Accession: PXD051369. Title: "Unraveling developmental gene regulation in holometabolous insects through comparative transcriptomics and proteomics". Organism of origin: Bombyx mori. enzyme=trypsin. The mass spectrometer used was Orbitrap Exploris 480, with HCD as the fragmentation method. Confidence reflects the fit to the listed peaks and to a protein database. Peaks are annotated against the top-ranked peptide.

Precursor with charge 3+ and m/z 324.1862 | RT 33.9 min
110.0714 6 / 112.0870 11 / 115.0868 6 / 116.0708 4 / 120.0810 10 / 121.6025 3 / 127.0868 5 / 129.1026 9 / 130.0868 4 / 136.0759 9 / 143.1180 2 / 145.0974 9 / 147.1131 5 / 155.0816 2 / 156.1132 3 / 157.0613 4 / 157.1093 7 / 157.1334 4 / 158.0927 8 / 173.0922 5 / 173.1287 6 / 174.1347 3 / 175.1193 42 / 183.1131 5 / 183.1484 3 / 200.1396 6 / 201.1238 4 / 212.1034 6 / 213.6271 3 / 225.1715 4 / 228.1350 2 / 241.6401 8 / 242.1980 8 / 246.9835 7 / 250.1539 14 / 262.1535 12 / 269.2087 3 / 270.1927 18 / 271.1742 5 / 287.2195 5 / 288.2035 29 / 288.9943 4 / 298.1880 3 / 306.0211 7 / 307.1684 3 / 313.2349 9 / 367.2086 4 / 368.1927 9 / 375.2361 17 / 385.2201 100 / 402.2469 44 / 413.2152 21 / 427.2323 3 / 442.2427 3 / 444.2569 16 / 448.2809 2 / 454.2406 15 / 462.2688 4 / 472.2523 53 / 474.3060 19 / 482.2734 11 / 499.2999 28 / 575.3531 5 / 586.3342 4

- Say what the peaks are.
  175.1193 = y1 +R, 288.2035 = y2 +L, 402.2469 = y3 +N, 499.2999 = y4 +P, 250.1539 = y4^2, 586.3342 = y5 +S, 270.1927 = b2 +RI, 385.2201 = b3 +D, 472.2523 = b4 +S, 157.1093 = y1-18, 158.0927 = y1-17, 271.1742 = y2-17, 482.2734 = y4-17, 241.6401 = y4-17^2, 127.0868 = b2-17^2, 367.2086 = b3-18, 368.1927 = b3-17, 454.2406 = b4-18, 242.1980 = a2, 444.2569 = a4, 200.1396 = internal NL-28, 212.1034 = internal PN, 228.1350 = internal NL, 112.0870 = Imm-R-17

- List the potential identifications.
  RIDSPNLR
Certainty: 99%

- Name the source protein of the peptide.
  Putative hydroxypyruvate isomerase (733011, Q1HPN3), residues 165 to 172; the same sequence is also encoded elsewhere (other genes: 1).

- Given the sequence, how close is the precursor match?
  Referenced to the computed m/z of 324.1858, the error is +1.2 ppm.